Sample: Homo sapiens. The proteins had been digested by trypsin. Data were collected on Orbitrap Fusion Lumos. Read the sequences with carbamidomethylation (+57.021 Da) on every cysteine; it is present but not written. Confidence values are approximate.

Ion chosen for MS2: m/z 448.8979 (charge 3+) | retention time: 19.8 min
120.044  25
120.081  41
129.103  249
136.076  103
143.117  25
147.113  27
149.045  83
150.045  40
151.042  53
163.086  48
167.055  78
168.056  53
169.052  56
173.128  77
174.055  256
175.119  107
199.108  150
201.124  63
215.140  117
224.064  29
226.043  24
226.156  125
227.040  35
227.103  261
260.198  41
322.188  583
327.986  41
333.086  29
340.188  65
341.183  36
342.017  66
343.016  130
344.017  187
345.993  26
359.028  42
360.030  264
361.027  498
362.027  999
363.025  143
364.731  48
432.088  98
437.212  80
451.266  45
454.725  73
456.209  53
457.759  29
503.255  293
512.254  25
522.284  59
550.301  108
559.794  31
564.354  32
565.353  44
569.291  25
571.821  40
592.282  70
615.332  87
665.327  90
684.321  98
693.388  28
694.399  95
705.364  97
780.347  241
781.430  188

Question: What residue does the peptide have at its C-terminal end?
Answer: Arginine (R).

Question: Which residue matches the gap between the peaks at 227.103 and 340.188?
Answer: Gap of 113.085 observed, consistent with residue mass 113.084 for leucine or isoleucine (L/I).

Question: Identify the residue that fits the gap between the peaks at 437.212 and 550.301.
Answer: Spacing 113.089 -> leucine or isoleucine (L/I), residue mass 113.084.

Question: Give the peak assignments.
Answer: y1 at 175.119, y2 at 322.188, y3 at 437.212, y4 at 550.301, y5 at 665.327, y6 at 780.347, y7^2 at 454.725, y8^2 at 503.255, y9^2 at 559.794, b2 at 227.103, b3 at 340.188, b9^2 at 512.254, a2 at 199.108, int. PKD at 341.183, int. PKDD at 456.209, int. PKDDL at 569.291, int. PKDDLD at 684.321, imm. F at 120.081

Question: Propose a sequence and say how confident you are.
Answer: PEIPKDDLDFR (0.99)

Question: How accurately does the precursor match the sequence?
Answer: We calculate m/z 448.8980, so the error is -0.2 ppm.

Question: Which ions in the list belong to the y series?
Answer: y1, y2, y3, y4, y5, y6, y7, y8 and y9.

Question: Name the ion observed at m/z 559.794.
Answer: The annotation at m/z 559.794 is y9^2, which stands for the last 9 residues (IPKDDLDFR), charge 2+.